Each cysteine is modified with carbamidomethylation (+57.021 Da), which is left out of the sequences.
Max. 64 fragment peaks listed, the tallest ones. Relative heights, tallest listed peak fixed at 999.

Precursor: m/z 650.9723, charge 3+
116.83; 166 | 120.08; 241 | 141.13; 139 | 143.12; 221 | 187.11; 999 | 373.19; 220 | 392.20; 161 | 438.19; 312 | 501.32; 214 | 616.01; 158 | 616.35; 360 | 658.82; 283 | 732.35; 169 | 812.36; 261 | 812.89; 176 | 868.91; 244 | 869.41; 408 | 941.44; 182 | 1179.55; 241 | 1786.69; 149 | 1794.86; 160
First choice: DVICFHAEDFTDVVQR [0.90]
PTMs: only the fixed ones; Explained intensity: 67%; Bond coverage: 7 of 15; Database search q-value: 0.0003; From protein: Lysine-specific demethylase 9 (RSBN1, Q5VWQ0); Location: 618-633; Precursor neutral mass: 1949.895 Da
Ion assignments: a2 (187.11) | y14++ isotope (869.41) | y5 (616.35) | y11++ (658.82) | y13++ (812.36) | y14++ (868.91) | immonium F (120.08) | y10 (1179.55) | int VIC (373.19) | y4 (501.32) | y12++ (732.35)

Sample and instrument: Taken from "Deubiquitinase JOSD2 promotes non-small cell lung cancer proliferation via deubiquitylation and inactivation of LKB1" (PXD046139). Organism: Homo sapiens. Cleaved with trypsin. Mass spectrometer: Q Exactive Plus. Fragmentation method: HCD.